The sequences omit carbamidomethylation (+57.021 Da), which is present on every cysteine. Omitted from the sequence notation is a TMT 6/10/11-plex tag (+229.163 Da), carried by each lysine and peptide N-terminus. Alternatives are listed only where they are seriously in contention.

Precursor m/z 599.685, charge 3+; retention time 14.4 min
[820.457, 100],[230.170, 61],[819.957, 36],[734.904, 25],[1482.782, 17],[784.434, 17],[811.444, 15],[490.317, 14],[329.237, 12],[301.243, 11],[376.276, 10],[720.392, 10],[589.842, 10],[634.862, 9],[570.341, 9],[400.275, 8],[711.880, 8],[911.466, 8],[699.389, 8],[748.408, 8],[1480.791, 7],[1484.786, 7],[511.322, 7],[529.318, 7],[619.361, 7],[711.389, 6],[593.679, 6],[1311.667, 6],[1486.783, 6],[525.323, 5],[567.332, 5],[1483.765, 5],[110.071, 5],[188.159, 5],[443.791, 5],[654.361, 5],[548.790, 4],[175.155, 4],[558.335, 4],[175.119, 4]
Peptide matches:
1. VAEKYEENK (0.99)
Modifications: only the fixed ones | Formula: C72[13C]12H136N15[15N]3O24 | Calculated monoisotopic mass: 1796.0288 Da | Share of listed intensity explained: 44% | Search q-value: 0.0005 | Protein: GEM interacting protein (GMIP, A0A3Q2U6L6) | Measured neutral mass: 1796.033 Da
Peak identities: y1 +K at 376.276, y2 +N at 490.317, y3 +E at 619.361, y4 +E at 748.408, y5 +Y at 911.466, y6++ +K at 634.862, y7++ +E at 699.389, y8++ +A at 734.904, b1 +V at 329.237, b2 +A at 400.275, b3 +E at 529.318, b4++ +K at 443.791, b5++ +Y at 525.323, b6++ +E at 589.842, b7++ +E at 654.361, b8++ +N at 711.389, a1 at 301.243, prec-H2O+++ at 593.679, whole tag at 230.170

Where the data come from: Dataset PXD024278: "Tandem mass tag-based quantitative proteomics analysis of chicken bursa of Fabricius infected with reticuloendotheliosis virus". The biological material was derived from Gallus gallus. Conditions of this sample: strain: specific-pathogen-free chicken; material: bursa of Fabricius; fraction: 8. The digesting enzyme was trypsin. The spectra come from Q Exactive Plus, and fragmentation was by HCD.